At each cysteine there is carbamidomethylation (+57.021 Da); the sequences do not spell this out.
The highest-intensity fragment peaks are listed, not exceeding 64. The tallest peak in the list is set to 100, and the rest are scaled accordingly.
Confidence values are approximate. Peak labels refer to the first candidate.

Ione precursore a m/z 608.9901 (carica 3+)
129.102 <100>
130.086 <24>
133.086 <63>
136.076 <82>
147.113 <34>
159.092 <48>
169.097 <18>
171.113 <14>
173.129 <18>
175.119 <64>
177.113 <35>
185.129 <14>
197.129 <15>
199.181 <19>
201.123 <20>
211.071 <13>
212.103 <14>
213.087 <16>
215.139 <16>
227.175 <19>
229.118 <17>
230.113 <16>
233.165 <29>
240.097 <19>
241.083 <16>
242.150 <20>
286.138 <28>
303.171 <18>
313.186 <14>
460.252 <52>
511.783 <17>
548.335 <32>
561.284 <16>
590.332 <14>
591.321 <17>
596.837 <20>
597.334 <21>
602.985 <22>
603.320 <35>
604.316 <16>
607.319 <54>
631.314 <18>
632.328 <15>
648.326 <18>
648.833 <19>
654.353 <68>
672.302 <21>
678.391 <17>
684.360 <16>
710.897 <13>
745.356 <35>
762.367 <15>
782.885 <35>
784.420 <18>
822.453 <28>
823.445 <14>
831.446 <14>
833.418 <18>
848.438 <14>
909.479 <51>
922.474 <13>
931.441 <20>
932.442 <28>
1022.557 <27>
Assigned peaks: 175.119 y1 +R, 460.252 y4 +PTS, 607.319 y5 +F, 822.453 y7 +SK, 909.479 y8 +S, 1022.557 y9 +L, 511.783 y9^2, 596.837 y11^2 +GI, 654.353 y12^2 +D, 710.897 y13^2 +I, 784.420 y14^2 +F, 240.097 b2-H2O, 241.083 b2-NH3, 672.302 b6-H2O, 230.113 a2, 602.985 precursor-H2O^3, 603.320 precursor-NH3^3, 286.138 IDG internal, 597.334 y11^2 iso1
Likeliest peptide: QEFIDGILSSKFPTSR (99%)
Chemical formula: C82H129N21O26
Theoretical neutral mass: 1823.9418 Da
Precursor mass error: +3.7 ppm
Matched intensity: 35%
Measured neutral mass: 1823.948 Da

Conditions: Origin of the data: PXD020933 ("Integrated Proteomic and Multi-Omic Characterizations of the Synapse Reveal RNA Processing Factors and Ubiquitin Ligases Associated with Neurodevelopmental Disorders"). The study covers Homo sapiens and Mus musculus. Recorded for this sample: strain: hiPSC-derived induced neurons; material: induced neurons; time: 3 weeks; extract: postsynaptic density fraction. Cleavage enzyme: trypsin. Acquired on Q Exactive with HCD.